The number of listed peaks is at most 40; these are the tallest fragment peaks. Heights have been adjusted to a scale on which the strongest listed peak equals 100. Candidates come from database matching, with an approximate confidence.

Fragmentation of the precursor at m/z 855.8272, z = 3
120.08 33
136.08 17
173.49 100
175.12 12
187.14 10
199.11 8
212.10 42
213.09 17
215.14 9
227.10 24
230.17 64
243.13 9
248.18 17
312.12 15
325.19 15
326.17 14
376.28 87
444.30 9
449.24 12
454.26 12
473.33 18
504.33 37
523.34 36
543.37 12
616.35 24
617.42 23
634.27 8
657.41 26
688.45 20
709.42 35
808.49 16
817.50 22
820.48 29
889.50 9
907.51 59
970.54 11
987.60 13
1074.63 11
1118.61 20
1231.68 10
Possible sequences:
1. [TMT6plex]-TIVNYSPNLIFSGIEAIQK[TMT6plex]	near certain
PTMs: a TMT 6/10/11-plex tag on the N-terminus and a TMT 6/10/11-plex tag on K19
Precursor error: -0.9 ppm
Bond coverage: 14 of 18
Ion assignments:
  120.08 F immonium
  136.08 Y immonium
  212.10 int PN
  215.14 int IE-CO
  230.17 tag ion
  243.13 int IE
  325.19 int PNL
  376.28 y1
  444.30 b2
  504.33 y2
  543.37 b3
  617.42 y3
  657.41 b4
  688.45 y4
  817.50 y5
  820.48 b5
  889.50 b6-H2O
  907.51 b6
  987.60 y7
  1074.63 y8
  1118.61 b8
  1231.68 b9

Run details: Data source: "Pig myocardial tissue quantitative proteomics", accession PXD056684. This sample is of Sus scrofa domesticus origin. Experimental condition: strain: Large White; material: myocardial tissue. For digestion, trypsin was used. Data were collected with HCD fragmentation on Orbitrap Fusion.